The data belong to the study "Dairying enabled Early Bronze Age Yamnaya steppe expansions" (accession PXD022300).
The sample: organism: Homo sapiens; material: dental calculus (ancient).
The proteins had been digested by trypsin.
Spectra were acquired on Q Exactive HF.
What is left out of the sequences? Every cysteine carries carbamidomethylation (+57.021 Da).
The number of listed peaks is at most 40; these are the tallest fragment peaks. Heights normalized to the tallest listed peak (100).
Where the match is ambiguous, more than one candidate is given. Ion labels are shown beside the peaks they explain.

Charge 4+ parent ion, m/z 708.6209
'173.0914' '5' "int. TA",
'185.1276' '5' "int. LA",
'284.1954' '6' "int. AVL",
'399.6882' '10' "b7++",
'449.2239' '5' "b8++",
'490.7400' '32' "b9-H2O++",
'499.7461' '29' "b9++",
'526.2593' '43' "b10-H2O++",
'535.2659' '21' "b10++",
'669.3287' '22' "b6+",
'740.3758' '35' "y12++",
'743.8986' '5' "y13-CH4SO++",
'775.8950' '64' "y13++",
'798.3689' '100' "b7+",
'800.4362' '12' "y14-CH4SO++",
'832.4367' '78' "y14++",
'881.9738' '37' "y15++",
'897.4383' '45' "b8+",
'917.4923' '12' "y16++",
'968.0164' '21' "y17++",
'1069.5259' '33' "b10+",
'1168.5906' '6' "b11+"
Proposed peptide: SVRPNDEVTAVLAVQTELKECM[+15.9949]VVK 90%
Mods: oxidation on M22
Formula: C120H207N33O41S2
Precursor mass error: -0.8 ppm
Share of listed intensity explained: 100%
Bonds covered: 8 of 24
Observed mass: 2830.454 Da
Order not fixed by the main ion series: S1-D6, V14-K25